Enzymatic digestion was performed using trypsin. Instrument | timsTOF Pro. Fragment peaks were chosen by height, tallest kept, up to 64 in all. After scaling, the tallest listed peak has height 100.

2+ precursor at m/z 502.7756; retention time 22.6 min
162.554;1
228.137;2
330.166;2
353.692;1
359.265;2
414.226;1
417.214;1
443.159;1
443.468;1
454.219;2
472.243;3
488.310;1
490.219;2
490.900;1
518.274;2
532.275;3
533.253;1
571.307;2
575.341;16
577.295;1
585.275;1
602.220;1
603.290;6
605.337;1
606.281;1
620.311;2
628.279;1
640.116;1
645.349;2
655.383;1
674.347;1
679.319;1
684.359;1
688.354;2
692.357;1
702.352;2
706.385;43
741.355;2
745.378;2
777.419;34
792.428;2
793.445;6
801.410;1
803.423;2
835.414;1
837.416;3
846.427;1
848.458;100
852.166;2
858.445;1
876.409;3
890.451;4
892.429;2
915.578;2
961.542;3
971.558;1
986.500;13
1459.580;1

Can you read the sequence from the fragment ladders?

In neutral form, the 2+ precursor at m/z 502.7756 has a mass of 1003.537 Da.

y series from the C-terminal end, starting value H2O + H+ (19.018):
y(n) 359.265: +340.247 = a gap (residues unknown)
y(n) 488.310: +129.045 = E
y(n) 575.341: +87.031 = S
y(n) 706.385: +131.044 = M
y(n) 777.419: +71.034 = A
y(n) 848.458: +71.039 = A
The last y ion falls 156.09 short of MH+, which corresponds to a gap consistent with R, or G + V

From a start of one proton (1.007), the b ions read from the N-terminal end:
b(n) 228.137: +227.130 = a gap consistent with A + R, or L/I + N, or Q + V
b(n) 858.445: +630.308 = a gap (residues unknown)
Delta mass, final b ion to full peptide (MH+ minus water): 128.09 = K

From b 858.445, y 359.265 and the neutral mass: 212.16 = a gap consistent with L/I + V

These steps get as far as [156.09]AAMSE[212.16]K, leaving the gaps open.

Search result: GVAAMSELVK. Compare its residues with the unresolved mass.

GV weighs 156.090, for the gap of 156.09.
LV weighs 212.152, for the gap of 212.16.
The peptide's calculated mass is 1003.537 Da.

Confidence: 99%
Peak identities: y3 +LVK 359.265, y4 +E 488.310, y5 +S 575.341, y6 +M 706.385, y6 2+ 353.692, y7 +A 777.419, y8 +A 848.458, b3 +GVA 228.137, b9 858.445, b7-H2O 628.279, b8-H2O 741.355, int. SEL 330.166